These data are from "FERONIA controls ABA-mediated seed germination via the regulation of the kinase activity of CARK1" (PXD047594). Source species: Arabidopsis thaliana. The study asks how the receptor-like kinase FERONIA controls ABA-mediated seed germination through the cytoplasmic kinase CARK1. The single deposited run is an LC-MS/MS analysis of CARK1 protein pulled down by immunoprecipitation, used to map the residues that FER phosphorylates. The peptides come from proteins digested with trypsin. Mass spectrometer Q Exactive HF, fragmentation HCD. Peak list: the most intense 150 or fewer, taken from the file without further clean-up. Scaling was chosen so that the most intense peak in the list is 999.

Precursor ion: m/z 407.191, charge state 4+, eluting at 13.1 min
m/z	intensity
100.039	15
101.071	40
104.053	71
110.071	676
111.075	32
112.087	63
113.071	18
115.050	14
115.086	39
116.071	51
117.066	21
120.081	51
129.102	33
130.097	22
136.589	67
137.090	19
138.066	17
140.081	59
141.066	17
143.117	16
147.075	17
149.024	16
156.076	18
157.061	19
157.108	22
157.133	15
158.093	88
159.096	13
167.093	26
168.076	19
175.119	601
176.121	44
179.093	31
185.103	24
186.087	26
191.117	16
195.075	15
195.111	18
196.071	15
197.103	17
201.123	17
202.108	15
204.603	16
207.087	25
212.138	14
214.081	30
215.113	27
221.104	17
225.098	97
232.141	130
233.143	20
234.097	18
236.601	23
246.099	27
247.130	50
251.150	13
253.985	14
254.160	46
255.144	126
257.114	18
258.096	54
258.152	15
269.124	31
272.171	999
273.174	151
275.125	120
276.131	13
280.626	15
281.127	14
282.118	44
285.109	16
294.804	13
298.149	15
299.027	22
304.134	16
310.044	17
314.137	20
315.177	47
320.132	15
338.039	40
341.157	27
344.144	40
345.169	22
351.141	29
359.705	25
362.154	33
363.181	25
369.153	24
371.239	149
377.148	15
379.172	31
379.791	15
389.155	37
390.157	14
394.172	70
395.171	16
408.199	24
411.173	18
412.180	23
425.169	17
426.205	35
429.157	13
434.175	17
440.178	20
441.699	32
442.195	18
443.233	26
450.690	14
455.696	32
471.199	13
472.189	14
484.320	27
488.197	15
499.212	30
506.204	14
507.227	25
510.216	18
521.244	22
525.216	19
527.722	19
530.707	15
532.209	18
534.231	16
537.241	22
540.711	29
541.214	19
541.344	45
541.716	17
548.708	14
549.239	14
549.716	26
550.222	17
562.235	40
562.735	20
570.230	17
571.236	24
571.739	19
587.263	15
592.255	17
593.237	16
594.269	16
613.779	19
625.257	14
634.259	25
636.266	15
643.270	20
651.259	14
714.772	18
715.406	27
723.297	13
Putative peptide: no peptide assigned